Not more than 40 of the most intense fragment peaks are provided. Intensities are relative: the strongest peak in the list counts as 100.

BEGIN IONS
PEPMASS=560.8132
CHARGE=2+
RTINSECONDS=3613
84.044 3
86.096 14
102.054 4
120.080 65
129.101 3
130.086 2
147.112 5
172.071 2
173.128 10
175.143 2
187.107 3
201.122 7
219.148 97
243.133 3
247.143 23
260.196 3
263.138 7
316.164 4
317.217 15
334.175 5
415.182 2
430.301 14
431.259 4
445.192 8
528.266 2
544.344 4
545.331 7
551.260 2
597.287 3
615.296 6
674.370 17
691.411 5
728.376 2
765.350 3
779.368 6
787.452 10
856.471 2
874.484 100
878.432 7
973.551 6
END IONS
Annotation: 84.044 = E-H2O immonium, 86.096 = L/I immonium, 102.054 = E immonium, 120.080 = F immonium, 129.101 = y1-H2O, 130.086 = y1-NH3, 147.112 = y1, 173.128 = internal SI-CO, 187.107 = internal VS, 201.122 = internal SI, 219.148 = a2, 243.133 = internal IE, 247.143 = b2, 260.196 = y2, 316.164 = b3-H2O, 317.217 = y3, 334.175 = b3, 415.182 = internal EDIG, 430.301 = y4, 445.192 = internal SIED, 545.331 = y5, 674.370 = y6, 787.452 = y7, 856.471 = y8-H2O, 874.484 = y8, 973.551 = y9
Best candidate: FVSIEDIGIK (almost certain)
Mods: none; Chemical formula: C52H85N11O16; Error: -5.1 ppm; Cleavages seen: 9 of 9

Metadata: Species sampled: Methanococcus maripaludis. The study identifies proteins that interact with the nickel metallochaperones HypA and HypB in the methanogen Methanococcus maripaludis. Strep-tagged HypA or HypB was overexpressed in M. maripaludis and affinity purified, and co-purifying proteins were identified by LC-MS/MS. Sample details: material: Strep-Tactin affinity-purified protein complexes. Digestion of the proteins employed trypsin. Instrument: Orbitrap Fusion Lumos.